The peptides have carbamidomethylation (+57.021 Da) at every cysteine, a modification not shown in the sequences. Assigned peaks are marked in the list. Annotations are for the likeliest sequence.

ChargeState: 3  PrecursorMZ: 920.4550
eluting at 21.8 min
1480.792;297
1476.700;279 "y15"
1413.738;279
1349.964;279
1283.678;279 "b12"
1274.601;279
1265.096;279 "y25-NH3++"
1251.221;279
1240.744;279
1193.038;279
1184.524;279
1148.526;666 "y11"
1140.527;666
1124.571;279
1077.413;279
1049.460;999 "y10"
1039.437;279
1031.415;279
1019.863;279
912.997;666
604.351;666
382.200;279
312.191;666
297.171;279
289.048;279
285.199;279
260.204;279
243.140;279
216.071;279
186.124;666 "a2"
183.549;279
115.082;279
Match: NVGTLDKNDINVGTGLVGAPACGDVM(ox)R (prob. 0.60); alternatively something else (prob. 0.40)
Measured neutral mass: 2758.343 Da

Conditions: Sample details: organism: Schwanniomyces etchellsii; strain: CECT 11406; material: yeast cells. Digested with trypsin. These spectra were measured on TripleTOF 6600+.